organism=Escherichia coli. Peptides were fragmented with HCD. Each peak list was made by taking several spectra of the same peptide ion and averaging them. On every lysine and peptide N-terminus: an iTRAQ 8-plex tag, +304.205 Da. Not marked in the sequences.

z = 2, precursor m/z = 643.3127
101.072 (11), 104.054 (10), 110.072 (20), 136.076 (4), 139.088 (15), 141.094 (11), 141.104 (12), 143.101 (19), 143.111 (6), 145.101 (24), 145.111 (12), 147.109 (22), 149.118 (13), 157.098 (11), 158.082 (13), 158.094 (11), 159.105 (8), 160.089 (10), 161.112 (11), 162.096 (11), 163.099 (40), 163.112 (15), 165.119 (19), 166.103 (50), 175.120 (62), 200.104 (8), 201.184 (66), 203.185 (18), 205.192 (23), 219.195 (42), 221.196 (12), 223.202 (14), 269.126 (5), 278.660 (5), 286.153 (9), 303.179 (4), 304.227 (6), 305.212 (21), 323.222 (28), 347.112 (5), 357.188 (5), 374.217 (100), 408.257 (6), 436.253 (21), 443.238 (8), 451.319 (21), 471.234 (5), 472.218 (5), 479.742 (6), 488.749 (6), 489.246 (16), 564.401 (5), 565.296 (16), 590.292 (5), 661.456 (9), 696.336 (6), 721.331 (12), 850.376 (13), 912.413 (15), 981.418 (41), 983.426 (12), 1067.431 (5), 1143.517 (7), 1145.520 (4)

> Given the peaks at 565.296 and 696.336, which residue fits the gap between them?
Here the gap is 131.040, a match for methionine (M) with its residue mass of 131.040.

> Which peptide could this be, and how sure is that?
MEMTN[Deamidated]AQR
Match confidence: 99%

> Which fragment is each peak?
* 101.072 = imm Q
* 104.054 = imm M
* 158.094 = y1-NH3+
* 175.120 = y1+
* 286.153 = y2-NH3+
* 303.179 = y2+
* 305.212 = tag ion
* 357.188 = y3-NH3+
* 374.217 = y3+
* 408.257 = a1+
* 436.253 = b1+
* 471.234 = y4-H2O+
* 472.218 = y4-NH3+
* 489.246 = y4+
* 565.296 = b2+
* 590.292 = y5+
* 696.336 = b3+
* 721.331 = y6+
* 850.376 = y7+
* 912.413 = b5+

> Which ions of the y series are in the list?
y1, y2, y3, y4, y5, y6 and y7.